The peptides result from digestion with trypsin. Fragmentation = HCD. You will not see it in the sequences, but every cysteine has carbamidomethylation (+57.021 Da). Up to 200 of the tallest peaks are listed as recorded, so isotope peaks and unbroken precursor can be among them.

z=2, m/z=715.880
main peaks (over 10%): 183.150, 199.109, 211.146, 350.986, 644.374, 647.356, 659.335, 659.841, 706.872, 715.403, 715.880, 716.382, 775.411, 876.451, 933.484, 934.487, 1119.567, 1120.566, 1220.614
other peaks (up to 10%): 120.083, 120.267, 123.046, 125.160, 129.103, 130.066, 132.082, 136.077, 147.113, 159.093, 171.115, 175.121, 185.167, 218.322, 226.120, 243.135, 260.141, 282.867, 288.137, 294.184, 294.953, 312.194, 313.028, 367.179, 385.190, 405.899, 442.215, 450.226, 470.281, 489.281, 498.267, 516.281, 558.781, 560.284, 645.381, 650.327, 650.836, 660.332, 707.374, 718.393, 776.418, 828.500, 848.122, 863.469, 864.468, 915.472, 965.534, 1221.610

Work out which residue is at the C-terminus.
Arginine, R.

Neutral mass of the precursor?
The neutral mass is 1429.745 Da, from (m/z − 1.00728) × 2.

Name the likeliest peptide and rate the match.
1. LPTWGTGASAGSGLR - 99%

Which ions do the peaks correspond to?
159.093 -> imm. W, 171.115 -> internal GL, 175.121 -> y1, 183.150 -> a2, 199.109 -> internal PT, 211.146 -> b2, 260.141 -> internal TW-CO, 288.137 -> internal TW, 294.184 -> b3-H2O, 312.194 -> b3, 367.179 -> internal PTW-H2O, 385.190 -> internal PTW, 442.215 -> internal PTWG, 470.281 -> a4, 489.281 -> y5, 498.267 -> b4, 560.284 -> y12++, 647.356 -> y7, 650.327 -> y14-H2O++, 650.836 -> y14-NH3++, 659.335 -> y14++, 659.841 -> y14++ isotope, 706.872 -> p-H2O++, 707.374 -> p-H2O++ isotope, 715.880 -> p++, 716.382 -> p++ isotope, 718.393 -> y8, 775.411 -> y9, 776.418 -> y9 isotope, 876.451 -> y10, 915.472 -> y11-H2O, 933.484 -> y11, 934.487 -> y11 isotope, 1119.567 -> y12, 1120.566 -> y12 isotope, 1220.614 -> y13, 1221.610 -> y13 isotope

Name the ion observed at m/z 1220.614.
m/z 1220.614 is due to y13, that is, the last 13 residues (TWGTGASAGSGLR), charge 1+.